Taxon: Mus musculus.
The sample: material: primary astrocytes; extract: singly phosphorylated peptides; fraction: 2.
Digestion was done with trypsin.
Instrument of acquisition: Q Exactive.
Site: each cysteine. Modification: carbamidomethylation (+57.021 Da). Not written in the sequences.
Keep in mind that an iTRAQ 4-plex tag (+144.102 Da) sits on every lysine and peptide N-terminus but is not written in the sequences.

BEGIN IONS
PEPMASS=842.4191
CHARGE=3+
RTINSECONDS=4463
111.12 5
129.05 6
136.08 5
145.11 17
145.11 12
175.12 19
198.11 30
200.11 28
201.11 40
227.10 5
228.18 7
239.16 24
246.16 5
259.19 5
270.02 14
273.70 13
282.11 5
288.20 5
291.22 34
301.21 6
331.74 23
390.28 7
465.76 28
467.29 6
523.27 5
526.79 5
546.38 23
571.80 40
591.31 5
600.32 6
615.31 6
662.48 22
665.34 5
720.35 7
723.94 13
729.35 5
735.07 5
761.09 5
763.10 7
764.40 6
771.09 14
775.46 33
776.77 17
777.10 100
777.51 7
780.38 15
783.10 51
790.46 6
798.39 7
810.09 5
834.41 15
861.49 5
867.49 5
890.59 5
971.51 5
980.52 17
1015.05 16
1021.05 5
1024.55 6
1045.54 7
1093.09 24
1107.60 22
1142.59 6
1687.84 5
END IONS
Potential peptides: {"RPS[+79.9663]ES[+79.9663]DKEEELDKVK": "confident"}
Molecular formula: C90[13C]12H175N25[15N]4O40P2 | Calculated monoisotopic mass: 2524.2310 Da | Intensity explained: 18% | Cleavages seen: 7 of 14 | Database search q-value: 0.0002 | Observed mass: 2524.235 Da | Residues whose order the peaks leave open: P2-D6, K7-E10
Explained peaks:
145.11: intact tag
291.22: y1
301.21: b1
331.74: y3^2+
390.28: y2
467.29: b3-H3PO4
662.48: y3
775.46: y9^2+
777.51: y4
867.49: y11-H3PO4^2+
890.59: y5